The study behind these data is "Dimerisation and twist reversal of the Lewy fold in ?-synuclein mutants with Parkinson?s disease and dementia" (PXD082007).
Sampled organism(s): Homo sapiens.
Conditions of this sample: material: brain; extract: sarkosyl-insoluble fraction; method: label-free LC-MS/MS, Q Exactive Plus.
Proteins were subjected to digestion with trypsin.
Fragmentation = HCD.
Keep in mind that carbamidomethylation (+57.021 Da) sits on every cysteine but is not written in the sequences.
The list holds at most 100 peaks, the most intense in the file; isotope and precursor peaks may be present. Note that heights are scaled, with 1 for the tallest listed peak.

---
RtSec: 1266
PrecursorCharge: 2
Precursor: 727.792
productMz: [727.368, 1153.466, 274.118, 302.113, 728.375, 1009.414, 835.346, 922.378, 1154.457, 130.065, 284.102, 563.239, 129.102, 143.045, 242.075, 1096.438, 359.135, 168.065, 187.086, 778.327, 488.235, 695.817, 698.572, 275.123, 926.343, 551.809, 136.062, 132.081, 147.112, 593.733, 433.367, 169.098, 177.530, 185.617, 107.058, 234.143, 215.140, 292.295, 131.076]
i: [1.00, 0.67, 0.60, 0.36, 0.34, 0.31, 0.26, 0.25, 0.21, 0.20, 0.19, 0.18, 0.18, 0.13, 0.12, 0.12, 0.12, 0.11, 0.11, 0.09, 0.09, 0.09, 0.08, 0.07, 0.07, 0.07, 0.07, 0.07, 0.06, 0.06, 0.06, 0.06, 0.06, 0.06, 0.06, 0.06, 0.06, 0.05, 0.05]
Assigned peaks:
mz,ion
274.12,a2+
275.12,a2+ iso1
284.10,b2-H2O+
302.11,b2+
359.14,b3+
563.24,y5+
778.33,y7+
835.35,y8+
922.38,y9+
1009.41,y10+
1096.44,y11+
1153.47,y12+
Proposed peptide: DWGSSSGSQGREDS (high)
Theoretical neutral mass: 1453.5706 Da
Matched intensity: 47%
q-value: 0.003
Precursor neutral mass: 1453.569 Da
Termini: one end was not made by the enzyme